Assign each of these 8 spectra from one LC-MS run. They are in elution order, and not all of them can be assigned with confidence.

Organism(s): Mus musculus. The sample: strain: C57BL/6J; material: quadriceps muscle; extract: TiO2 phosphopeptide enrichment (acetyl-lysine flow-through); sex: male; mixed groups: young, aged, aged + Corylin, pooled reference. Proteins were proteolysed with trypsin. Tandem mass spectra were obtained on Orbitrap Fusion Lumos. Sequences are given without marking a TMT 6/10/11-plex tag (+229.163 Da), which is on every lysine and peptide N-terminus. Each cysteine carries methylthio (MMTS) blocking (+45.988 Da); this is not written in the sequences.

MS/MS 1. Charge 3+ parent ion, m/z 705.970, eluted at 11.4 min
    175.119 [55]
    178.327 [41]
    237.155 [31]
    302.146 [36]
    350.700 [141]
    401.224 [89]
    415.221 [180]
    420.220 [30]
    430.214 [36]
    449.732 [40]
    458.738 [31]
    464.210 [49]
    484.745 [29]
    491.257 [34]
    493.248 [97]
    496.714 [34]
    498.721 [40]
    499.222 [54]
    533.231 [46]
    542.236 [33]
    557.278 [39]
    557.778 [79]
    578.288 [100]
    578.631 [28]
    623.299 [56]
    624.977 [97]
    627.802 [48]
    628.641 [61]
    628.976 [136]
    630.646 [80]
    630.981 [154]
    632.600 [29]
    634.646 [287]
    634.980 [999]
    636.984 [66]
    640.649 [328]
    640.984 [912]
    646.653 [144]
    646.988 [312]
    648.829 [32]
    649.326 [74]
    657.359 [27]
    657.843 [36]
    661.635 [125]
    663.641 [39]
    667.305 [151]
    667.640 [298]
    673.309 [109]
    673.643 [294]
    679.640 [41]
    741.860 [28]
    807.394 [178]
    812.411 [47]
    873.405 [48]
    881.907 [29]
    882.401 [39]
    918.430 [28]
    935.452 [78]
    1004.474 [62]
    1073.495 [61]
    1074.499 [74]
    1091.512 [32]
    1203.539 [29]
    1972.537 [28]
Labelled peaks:
m/z 175.12: y(1) +R
m/z 420.22: y(4) +TSG
m/z 491.26: y(5) +A
m/z 578.29: y(6) +S
m/z 649.33: y(7) +A
m/z 807.39: y(9) +TG
m/z 935.45: y(10) +Q
m/z 237.16: b(2)^2+ +SR
m/z 464.21: b(6)^2+
m/z 302.15: y(3)-NH3
m/z 918.43: y(10)-NH3
m/z 1004.47: y(11)-H3PO4
m/z 1091.51: y(12)-H3PO4
m/z 350.70: b(5)-H3PO4^2+
m/z 415.22: b(6)-H3PO4^2+
m/z 458.74: b(7)-H3PO4^2+
m/z 498.72: b(7)-H2O^2+
m/z 542.24: b(8)-H3PO4^2+
m/z 673.31: parent-H3PO4^3+
Proposed peptide: SRTGS(ph)ESS(ph)QTGASATSGR
Reliability: 0.60
Not ruled out: S(ph)RTGSESS(ph)QTGASATSGR (prob. 0.10); SRTGS(ph)ES(ph)SQTGASATSGR (prob. 0.10); SRT(ph)GSESS(ph)QTGASATSGR (prob. 0.10)
These differ only in where the modification sits.

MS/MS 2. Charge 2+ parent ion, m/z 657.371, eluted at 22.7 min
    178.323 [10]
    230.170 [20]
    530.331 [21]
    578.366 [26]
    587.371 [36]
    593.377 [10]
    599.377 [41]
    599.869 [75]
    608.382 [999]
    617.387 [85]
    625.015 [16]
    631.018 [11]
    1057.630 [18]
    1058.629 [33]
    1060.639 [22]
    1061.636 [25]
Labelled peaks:
m/z 608.38: parent-H3PO4^2+
m/z 230.17: intact tag
Proposed peptide: GALS(ph)KGSR
Reliability: 0.35
Not ruled out: GALSKGS(ph)R (prob. 0.25); something unlisted (prob. 0.40)
These differ only in where the modification sits.

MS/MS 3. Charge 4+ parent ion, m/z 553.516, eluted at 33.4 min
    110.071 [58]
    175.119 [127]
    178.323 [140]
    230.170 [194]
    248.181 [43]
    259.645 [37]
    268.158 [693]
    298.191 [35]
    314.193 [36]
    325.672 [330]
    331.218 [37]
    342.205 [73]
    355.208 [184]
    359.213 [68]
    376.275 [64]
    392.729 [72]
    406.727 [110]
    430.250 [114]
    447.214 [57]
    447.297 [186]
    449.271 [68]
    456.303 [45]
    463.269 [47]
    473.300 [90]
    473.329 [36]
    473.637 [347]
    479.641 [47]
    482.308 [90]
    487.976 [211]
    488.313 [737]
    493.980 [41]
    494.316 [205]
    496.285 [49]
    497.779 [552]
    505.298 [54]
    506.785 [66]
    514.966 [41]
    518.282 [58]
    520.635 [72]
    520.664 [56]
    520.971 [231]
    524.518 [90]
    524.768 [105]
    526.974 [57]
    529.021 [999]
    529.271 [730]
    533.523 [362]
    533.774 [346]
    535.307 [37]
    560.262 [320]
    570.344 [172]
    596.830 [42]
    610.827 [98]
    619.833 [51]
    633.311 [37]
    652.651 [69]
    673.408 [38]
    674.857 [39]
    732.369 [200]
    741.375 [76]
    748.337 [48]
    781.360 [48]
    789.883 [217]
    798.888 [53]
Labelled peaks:
m/z 175.12: y(1) +R
m/z 331.22: y(2) +R
m/z 535.31: y(4) +GF
m/z 268.16: y(4)^2+
m/z 325.67: y(5)^2+ +D
m/z 447.21: y(7)^2+ +QD
m/z 560.26: y(9)^2+ +PE
m/z 359.21: b(1) +E
m/z 430.25: b(2) +A
m/z 342.21: b(4)^2+ +PR
m/z 406.73: b(5)^2+ +E
m/z 463.27: b(6)^2+ +L
m/z 781.36: b(11)^2+
m/z 314.19: y(2)-NH3
m/z 518.28: y(4)-NH3
m/z 259.65: y(4)-NH3^2+
m/z 633.31: y(5)-NH3
m/z 748.34: y(6)-NH3
m/z 497.78: b(7)-H3PO4^2+
m/z 610.83: b(9)-H3PO4^2+
m/z 674.86: b(10)-H3PO4^2+
m/z 732.37: b(11)-H3PO4^2+
m/z 789.88: b(12)-H3PO4^2+
m/z 529.02: parent-H3PO4^4+
m/z 496.29: internal-PREL
m/z 230.17: intact tag
m/z 529.27: parent-H3PO4^4+ iso1
Proposed peptide: EAPRELS(ph)PEQDDGFRR
Reliability: 0.99
Bonds covered: 11 of 15
Stretches of unproven order: P3-R4, P8-E9, Q10-D11, G13-F14

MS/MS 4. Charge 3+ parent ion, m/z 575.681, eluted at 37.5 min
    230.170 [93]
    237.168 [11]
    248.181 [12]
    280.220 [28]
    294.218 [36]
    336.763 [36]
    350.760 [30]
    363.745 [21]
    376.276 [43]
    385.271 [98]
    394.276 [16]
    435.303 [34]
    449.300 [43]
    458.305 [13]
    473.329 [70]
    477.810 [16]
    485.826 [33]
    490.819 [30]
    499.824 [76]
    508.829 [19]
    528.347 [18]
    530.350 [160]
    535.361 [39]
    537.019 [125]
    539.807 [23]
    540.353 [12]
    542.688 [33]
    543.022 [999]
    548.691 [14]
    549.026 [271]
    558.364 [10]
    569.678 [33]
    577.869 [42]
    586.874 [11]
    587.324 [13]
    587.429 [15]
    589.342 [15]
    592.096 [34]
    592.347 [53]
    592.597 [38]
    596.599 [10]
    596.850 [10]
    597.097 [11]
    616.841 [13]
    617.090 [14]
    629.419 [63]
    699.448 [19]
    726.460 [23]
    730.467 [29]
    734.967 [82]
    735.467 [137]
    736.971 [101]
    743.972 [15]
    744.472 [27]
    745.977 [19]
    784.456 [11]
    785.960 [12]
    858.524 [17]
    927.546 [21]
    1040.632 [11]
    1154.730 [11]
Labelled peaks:
m/z 376.28: y(1) +K
m/z 473.33: y(2) +P
m/z 237.17: y(2)^2+
m/z 530.35: y(3) +G
m/z 629.42: y(4) +V
m/z 730.47: y(5) +T
m/z 858.52: y(6) +Q
m/z 587.43: b(1) +K
m/z 294.22: b(1)^2+
m/z 350.76: b(2)^2+ +L
m/z 927.55: y(7)-H3PO4
m/z 1040.63: y(8)-H3PO4
m/z 385.27: b(3)-H3PO4^2+
m/z 449.30: b(4)-H3PO4^2+
m/z 499.82: b(5)-H3PO4^2+
m/z 539.81: b(5)-H2O^2+
m/z 589.34: b(6)-H2O^2+
m/z 1154.73: b(7)-H3PO4
m/z 577.87: b(7)-H3PO4^2+
m/z 543.02: parent-H3PO4^3+
m/z 569.68: parent-H2O^3+
m/z 230.17: intact tag
Proposed peptide: KLS(ph)QTVGPK
Reliability: 0.99
Bonds covered: 8 of 8
Stretches of unproven order: none

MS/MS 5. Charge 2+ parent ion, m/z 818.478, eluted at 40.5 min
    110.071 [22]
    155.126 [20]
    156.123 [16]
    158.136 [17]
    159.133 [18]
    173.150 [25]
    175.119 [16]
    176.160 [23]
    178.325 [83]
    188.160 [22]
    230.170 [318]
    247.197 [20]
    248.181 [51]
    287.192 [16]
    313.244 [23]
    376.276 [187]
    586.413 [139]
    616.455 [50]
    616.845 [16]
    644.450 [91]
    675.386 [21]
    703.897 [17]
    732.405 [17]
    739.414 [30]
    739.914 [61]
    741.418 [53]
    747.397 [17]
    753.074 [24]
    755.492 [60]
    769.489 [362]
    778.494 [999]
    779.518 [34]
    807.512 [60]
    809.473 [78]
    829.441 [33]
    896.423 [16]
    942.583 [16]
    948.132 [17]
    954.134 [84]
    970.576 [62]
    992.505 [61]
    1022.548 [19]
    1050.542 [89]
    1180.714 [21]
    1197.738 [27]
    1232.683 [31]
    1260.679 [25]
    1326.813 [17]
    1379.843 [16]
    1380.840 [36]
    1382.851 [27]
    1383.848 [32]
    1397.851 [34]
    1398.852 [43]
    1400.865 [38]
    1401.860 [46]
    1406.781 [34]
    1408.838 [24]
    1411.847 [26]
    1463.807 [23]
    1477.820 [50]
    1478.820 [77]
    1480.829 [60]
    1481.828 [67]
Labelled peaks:
m/z 376.28: y(1) +K
m/z 586.41: y(3) +PL
m/z 829.44: y(4) +Y(ph)
m/z 992.51: y(5) +Y
m/z 675.39: y(6)^2+ +K
m/z 287.19: b(1) +G
m/z 644.45: b(2) +K
m/z 807.51: b(3) +Y
m/z 1050.54: b(4) +Y(ph)
m/z 1260.68: b(6) +PL
m/z 616.46: a(2)
m/z 779.52: a(3)
m/z 1022.55: a(4)
m/z 1232.68: a(6)
m/z 769.49: parent-H3PO4^2+
m/z 809.47: parent-H2O^2+
m/z 230.17: intact tag
Proposed peptide: GKYY(ph)PLK
Reliability: 0.99
Bonds covered: 5 of 6
Stretches of unproven order: P5-L6

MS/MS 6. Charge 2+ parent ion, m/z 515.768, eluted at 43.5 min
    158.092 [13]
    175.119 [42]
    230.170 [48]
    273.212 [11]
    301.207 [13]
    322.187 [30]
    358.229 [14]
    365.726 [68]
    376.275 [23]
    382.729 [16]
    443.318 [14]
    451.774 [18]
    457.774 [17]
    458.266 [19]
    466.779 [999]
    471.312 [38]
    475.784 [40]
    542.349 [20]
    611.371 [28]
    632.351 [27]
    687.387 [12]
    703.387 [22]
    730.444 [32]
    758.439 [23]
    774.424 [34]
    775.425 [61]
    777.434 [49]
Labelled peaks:
m/z 175.12: y(1) +R
m/z 322.19: y(2) +F
m/z 301.21: b(1) +A
m/z 358.23: b(2) +G
m/z 471.31: b(3) +L
m/z 542.35: b(4) +A
m/z 158.09: y(1)-NH3
m/z 632.35: y(6)-H3PO4
m/z 611.37: b(5)-H3PO4
m/z 758.44: b(6)-H3PO4
m/z 273.21: a(1)
m/z 443.32: a(3)
m/z 466.78: parent-H3PO4^2+
m/z 230.17: intact tag
Proposed peptide: AGLAS(ph)FR
Reliability: 0.99
Bonds covered: 6 of 6
Stretches of unproven order: none

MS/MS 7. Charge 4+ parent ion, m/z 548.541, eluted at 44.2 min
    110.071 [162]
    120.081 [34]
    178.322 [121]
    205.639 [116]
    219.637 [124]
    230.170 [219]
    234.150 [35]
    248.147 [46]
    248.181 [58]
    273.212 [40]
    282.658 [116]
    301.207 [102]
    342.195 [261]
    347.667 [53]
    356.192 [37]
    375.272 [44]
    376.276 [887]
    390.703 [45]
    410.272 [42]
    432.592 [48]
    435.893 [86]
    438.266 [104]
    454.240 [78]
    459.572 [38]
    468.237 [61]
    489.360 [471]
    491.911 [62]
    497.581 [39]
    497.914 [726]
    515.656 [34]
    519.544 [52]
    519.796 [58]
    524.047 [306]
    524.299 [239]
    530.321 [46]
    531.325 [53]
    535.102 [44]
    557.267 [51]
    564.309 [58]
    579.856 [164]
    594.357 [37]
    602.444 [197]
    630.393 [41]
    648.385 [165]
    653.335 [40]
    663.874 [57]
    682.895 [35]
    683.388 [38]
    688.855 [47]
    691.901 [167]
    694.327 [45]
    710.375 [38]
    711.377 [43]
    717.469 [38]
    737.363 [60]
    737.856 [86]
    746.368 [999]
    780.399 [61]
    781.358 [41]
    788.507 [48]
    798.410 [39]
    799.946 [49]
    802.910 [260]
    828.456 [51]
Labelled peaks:
m/z 376.28: y(1) +K
m/z 489.36: y(2) +L
m/z 602.44: y(3) +L
m/z 717.47: y(4) +D
m/z 788.51: y(5) +A
m/z 530.32: y(7)^2+ +RD
m/z 579.86: y(8)^2+ +V
m/z 648.39: y(9)^2+ +H
m/z 432.59: y(9)^3+
m/z 691.90: y(10)^2+ +S
m/z 301.21: b(1) +A
m/z 438.27: b(2) +H
m/z 219.64: b(2)^2+
m/z 248.15: b(3)^2+ +G
m/z 682.90: y(10)-H2O^2+
m/z 683.39: y(10)-NH3^2+
m/z 799.95: y(12)-H3PO4^2+
m/z 828.46: y(13)-H3PO4^2+
m/z 564.31: b(4)-H3PO4
m/z 282.66: b(4)-H3PO4^2+
m/z 711.38: b(5)-H3PO4
m/z 356.19: b(5)-H3PO4^2+
m/z 798.41: b(6)-H3PO4
m/z 468.24: b(7)-H3PO4^2+
m/z 653.34: b(10)-H3PO4^2+
m/z 688.86: b(11)-H3PO4^2+
m/z 746.37: b(12)-H3PO4^2+
m/z 802.91: b(13)-H3PO4^2+
m/z 273.21: a(1)
m/z 410.27: a(2)
m/z 524.05: parent-H3PO4^4+
m/z 110.07: imm. H
m/z 120.08: imm. F
m/z 230.17: intact tag
m/z 524.30: parent-H3PO4^4+ iso1
Proposed peptide: AHGS(ph)FSHVRDADLLK
Reliability: 0.98
Bonds covered: 12 of 14
Stretches of unproven order: S4-F5, R9-D10

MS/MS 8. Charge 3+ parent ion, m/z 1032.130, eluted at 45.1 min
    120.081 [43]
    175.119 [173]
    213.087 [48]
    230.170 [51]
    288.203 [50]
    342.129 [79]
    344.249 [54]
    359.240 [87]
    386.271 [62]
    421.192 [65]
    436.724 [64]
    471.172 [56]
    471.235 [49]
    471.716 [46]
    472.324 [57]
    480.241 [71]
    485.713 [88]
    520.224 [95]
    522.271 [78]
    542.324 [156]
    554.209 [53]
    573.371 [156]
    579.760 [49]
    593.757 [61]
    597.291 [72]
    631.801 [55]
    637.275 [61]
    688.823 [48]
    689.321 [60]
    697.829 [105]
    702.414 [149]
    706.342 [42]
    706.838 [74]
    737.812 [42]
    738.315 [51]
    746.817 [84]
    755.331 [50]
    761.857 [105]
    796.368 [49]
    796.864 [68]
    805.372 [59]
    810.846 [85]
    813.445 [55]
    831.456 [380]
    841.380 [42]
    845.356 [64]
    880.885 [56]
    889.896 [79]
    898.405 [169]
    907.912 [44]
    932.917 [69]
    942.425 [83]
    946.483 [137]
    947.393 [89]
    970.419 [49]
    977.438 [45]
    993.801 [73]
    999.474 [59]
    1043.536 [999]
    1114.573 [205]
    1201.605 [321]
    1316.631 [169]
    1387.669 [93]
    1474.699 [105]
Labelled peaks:
m/z 175.12: y(1) +R
m/z 288.20: y(2) +L
m/z 359.24: y(3) +A
m/z 472.32: y(4) +L
m/z 573.37: y(5) +T
m/z 702.41: y(6) +E
m/z 831.46: y(7) +E
m/z 946.48: y(8) +D
m/z 1043.54: y(9) +P
m/z 522.27: y(9)^2+
m/z 1114.57: y(10) +A
m/z 1201.61: y(11) +S
m/z 1316.63: y(12) +D
m/z 1387.67: y(13) +A
m/z 1474.70: y(14) +S
m/z 386.27: b(1) +R
m/z 841.38: b(5)
m/z 421.19: b(5)^2+
m/z 970.42: b(6) +E
m/z 485.71: b(6)^2+
m/z 746.82: b(11)^2+
m/z 810.85: b(12)^2+ +Q
m/z 947.39: b(15)^2+ +SAD
m/z 813.45: y(7)-H2O
m/z 542.32: b(3)-H3PO4
m/z 436.72: b(6)-H3PO4^2+
m/z 480.24: b(7)-H3PO4^2+
m/z 520.22: b(7)-H2O^2+
m/z 593.76: b(8)-H2O^2+
m/z 597.29: b(9)-H3PO4^2+
m/z 637.28: b(9)-H2O^2+
m/z 697.83: b(11)-H3PO4^2+
m/z 737.81: b(11)-H2O^2+
m/z 761.86: b(12)-H3PO4^2+
m/z 805.37: b(13)-H3PO4^2+
m/z 845.36: b(13)-H2O^2+
m/z 898.41: b(15)-H3PO4^2+
m/z 977.44: b(17)-H3PO4^2+
m/z 942.43: a(6)
m/z 999.47: parent-H3PO4^3+
m/z 213.09: internal-PD
m/z 342.13: internal-PDE
m/z 471.17: internal-PDEE
m/z 120.08: imm. F
m/z 230.17: intact tag
m/z 738.32: b(11)-H2O^2+ iso1
Proposed peptide: RSS(ph)SNESFSSNQSADSAPDEETLALR
Reliability: 0.50
Not ruled out: RS(ph)SSNESFSSNQSADSAPDEETLALR (prob. 0.35); RSSS(ph)NESFSSNQSADSAPDEETLALR (prob. 0.10)
These differ only in where the modification sits.